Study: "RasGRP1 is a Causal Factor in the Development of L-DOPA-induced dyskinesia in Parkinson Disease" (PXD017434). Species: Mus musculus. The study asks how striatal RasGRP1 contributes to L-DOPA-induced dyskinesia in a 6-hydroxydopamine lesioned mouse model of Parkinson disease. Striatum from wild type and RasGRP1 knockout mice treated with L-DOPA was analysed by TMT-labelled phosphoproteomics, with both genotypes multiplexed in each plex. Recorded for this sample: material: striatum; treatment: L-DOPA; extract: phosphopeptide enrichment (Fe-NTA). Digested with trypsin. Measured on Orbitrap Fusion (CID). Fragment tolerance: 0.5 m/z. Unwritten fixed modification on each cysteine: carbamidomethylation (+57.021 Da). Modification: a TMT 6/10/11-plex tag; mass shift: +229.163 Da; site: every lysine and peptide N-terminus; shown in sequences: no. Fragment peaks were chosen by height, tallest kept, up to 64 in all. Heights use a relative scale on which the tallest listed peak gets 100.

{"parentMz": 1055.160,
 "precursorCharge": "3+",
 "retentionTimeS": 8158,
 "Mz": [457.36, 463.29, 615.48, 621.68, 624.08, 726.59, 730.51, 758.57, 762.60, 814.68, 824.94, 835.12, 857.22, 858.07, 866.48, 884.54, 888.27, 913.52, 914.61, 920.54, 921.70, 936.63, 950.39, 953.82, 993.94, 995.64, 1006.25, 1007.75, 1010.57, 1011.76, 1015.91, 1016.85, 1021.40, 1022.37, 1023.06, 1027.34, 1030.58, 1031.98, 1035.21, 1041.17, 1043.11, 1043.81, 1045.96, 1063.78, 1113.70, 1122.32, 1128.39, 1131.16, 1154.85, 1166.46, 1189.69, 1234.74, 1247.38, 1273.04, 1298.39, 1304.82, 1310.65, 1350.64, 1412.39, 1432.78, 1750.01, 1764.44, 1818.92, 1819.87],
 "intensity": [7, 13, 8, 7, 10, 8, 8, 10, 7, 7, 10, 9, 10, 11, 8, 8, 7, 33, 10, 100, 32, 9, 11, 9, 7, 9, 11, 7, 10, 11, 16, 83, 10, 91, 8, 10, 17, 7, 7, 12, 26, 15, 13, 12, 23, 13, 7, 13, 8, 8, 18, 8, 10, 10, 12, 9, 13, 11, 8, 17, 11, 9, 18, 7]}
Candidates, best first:
1. QSQIQVFEDGADTTS(ph)PETPDSSASK - favoured, 80%
2. QSQIQVFEDGADTTSPET(ph)PDSSASK - outside chance, 10%
3. QSQIQVFEDGADTT(ph)SPETPDSSASK - outside chance, 5%
The doubt is over which residue is modified.
What each peak is under the best match: 457.36: b_6++ | 463.29: y_2+ | 758.57: y_12++ | 814.68: b_5+ | 824.94: b_13++ | 913.52: b_6+ | 914.61: b_6+ 13C | 920.54: y_7+ | 921.70: y_7+ 13C | 1007.75: b_16++ | 1022.37: parent-H3PO4+++ | 1023.06: b_17-H3PO4++ | 1113.70: b_18-H2O++ | 1122.32: b_19-H3PO4++ | 1166.46: y_20-H2O++ | 1189.69: b_8+ | 1247.38: y_22-H3PO4++ | 1304.82: b_9+ | 1432.78: b_11+ | 1750.01: b_14+ | 1818.92: b_15-H3PO4+ | 1819.87: b_15-H3PO4+ 13C